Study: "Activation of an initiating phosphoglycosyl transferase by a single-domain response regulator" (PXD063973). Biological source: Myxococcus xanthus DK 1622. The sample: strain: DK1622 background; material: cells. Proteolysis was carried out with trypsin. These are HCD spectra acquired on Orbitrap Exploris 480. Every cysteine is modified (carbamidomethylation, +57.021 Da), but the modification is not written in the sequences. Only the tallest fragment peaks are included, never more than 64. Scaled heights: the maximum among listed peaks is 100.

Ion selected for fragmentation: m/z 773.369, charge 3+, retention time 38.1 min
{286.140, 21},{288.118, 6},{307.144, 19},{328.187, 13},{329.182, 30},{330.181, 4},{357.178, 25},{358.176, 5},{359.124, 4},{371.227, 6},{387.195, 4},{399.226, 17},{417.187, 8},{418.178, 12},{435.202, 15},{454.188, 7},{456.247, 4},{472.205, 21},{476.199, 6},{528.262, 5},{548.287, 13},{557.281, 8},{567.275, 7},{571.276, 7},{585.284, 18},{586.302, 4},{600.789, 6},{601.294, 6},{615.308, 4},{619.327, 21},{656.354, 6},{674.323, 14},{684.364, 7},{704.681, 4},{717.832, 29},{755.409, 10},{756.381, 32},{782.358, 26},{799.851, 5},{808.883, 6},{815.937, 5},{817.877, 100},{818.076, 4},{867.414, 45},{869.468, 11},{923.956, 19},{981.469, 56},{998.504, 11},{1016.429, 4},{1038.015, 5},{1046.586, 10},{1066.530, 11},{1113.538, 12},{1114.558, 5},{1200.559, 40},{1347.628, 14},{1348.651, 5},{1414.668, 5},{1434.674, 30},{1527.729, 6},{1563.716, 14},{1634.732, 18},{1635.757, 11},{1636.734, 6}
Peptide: DAGIDLVAESFSDEIHAIQCK
Confidence: near certain
Theoretical neutral mass: 2317.0896 Da
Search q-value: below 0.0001
Protein's organism: Myxococcus xanthus
Labelled peaks: y2 = 307.144 | y3 = 435.202 | y4 = 548.287 | y5 = 619.327 | y6 = 756.381 | y7 = 869.468 | y8 = 998.504 | y9 = 1113.538 | y9^2+ = 557.281 | y10 = 1200.559 | y10^2+ = 600.789 | y11 = 1347.628 | y11^2+ = 674.323 | y12 = 1434.674 | y12^2+ = 717.832 | y13 = 1563.716 | y13^2+ = 782.358 | y14 = 1634.732 | y14^2+ = 817.877 | y15^2+ = 867.414 | y16^2+ = 923.956 | y17^2+ = 981.469 | y18^2+ = 1038.015 | y19^2+ = 1066.530 | b4 = 357.178 | b5 = 472.205 | b6 = 585.284 | b7 = 684.364 | y3-NH3 = 418.178 | y14-H2O^2+ = 808.883 | b5-H2O = 454.188 | b6-H2O = 567.275 | a4 = 329.182 | internal-GID = 286.140 | internal-AES = 288.118 | internal-DLV = 328.187 | internal-GIDL = 399.226 | y10^2+ isotope = 601.294